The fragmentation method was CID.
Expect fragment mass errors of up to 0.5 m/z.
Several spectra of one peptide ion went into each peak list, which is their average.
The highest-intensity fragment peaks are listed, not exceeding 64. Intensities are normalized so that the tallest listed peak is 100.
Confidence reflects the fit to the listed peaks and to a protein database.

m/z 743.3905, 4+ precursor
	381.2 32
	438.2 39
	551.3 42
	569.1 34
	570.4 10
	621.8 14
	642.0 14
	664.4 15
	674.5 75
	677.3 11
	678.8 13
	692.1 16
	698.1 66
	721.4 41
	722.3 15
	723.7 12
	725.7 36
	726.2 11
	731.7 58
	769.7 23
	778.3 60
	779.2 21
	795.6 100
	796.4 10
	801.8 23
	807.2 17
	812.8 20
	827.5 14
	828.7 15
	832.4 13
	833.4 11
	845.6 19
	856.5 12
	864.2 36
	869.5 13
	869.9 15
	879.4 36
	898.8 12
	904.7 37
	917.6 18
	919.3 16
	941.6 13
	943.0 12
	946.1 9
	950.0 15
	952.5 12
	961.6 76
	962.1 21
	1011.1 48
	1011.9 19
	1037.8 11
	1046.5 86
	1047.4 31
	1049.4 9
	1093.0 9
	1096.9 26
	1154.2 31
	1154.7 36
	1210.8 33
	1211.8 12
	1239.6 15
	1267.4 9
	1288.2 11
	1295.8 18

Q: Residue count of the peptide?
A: It has 29 residues.

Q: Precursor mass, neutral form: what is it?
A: 2969.533 Da, where the mass equals 4 times (m/z − 1.00728).

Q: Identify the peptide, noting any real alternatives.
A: DSGPLVPLHYYGFGYAALVATGGIIGYAK
Estimated probability: 0.99
Not ruled out: -

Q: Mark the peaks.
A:
| m/z | ion |
|---|---|
| 381.2 | y3 |
| 438.2 | y4 |
| 551.3 | y5 |
| 621.8 | b11^2 |
| 664.4 | y6 |
| 721.4 | y7 |
| 722.3 | y7 isotope |
| 731.7 | y21^3 |
| 778.3 | y8 |
| 779.2 | y8 isotope |
| 869.9 | b16^2 |
| 879.4 | y9 |
| 904.7 | y26^3 or b17^2 |
| 952.5 | b18-H2O^2 or y28^3 |
| 961.6 | b18^2 |
| 1011.1 | b19^2 |
| 1046.5 | b20^2 |
| 1096.9 | b21^2 or y21^2 |
| 1154.2 | b23^2 |
| 1210.8 | b24^2 |
| 1267.4 | b25^2 |
| 1295.8 | b26^2 |